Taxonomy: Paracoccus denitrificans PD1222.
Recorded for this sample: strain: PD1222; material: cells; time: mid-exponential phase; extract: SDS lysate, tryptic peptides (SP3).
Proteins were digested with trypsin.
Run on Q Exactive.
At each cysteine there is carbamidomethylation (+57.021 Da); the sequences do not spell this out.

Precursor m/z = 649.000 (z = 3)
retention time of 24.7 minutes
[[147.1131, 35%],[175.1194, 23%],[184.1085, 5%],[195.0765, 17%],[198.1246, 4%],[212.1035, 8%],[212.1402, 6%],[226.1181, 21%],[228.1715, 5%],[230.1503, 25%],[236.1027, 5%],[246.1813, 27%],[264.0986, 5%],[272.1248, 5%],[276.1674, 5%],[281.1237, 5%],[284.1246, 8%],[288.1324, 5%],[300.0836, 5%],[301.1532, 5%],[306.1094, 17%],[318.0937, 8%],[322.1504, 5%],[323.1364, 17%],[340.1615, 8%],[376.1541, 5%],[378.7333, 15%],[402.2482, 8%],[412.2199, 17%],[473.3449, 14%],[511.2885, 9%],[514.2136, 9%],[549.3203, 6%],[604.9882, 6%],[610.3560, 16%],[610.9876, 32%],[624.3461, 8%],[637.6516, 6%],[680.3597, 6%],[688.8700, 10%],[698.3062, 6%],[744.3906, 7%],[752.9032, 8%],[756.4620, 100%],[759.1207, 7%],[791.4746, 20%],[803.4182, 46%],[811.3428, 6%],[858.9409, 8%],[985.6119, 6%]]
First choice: NPQTQEMMTKPADKVVK, very high
Formula: C82H141N23O27S2 | Explained intensity: 77% | Bond coverage: 11 of 16 | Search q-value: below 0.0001 | From protein: Histone family protein DNA-binding protein (Pden_0405, A1AZ25)
Assignments:
[[147.1131, 35%] = y1,[175.1194, 23%] = ?,[184.1085, 5%] = a2,[195.0765, 17%] = b2-NH3,[198.1246, 4%] = internal-PQ-CO,[212.1035, 8%] = b2,[212.1402, 6%] = internal-TK-H2O,[226.1181, 21%] = internal-PQ,[228.1715, 5%] = y2-H2O,[230.1503, 25%] = internal-TK,[236.1027, 5%] = ?,[246.1813, 27%] = y2,[264.0986, 5%] = ?,[272.1248, 5%] = ?,[276.1674, 5%] = ?,[281.1237, 5%] = ?,[284.1246, 8%] = internal-PAD,[288.1324, 5%] = ?,[300.0836, 5%] = ?,[301.1532, 5%] = ?,[306.1094, 17%] = ?,[318.0937, 8%] = ?,[322.1504, 5%] = b3-H2O,[323.1364, 17%] = b3-NH3,[340.1615, 8%] = b3,[376.1541, 5%] = ?,[378.7333, 15%] = y7++,[402.2482, 8%] = ?,[412.2199, 17%] = internal-KPAD,[473.3449, 14%] = y4,[511.2885, 9%] = internal-PADKV,[514.2136, 9%] = ?,[549.3203, 6%] = ?,[604.9882, 6%] = ?,[610.3560, 16%] = internal-PADKVV,[610.9876, 32%] = y16+++,[624.3461, 8%] = y11++,[637.6516, 6%] = ?,[680.3597, 6%] = y12-NH3++,[688.8700, 10%] = y12++,[698.3062, 6%] = b6,[744.3906, 7%] = y13-NH3++,[752.9032, 8%] = y13++,[756.4620, 100%] = y7,[759.1207, 7%] = ?,[791.4746, 20%] = ?,[803.4182, 46%] = y14++,[811.3428, 6%] = b7-H2O,[858.9409, 8%] = y15-NH3++,[985.6119, 6%] = y9]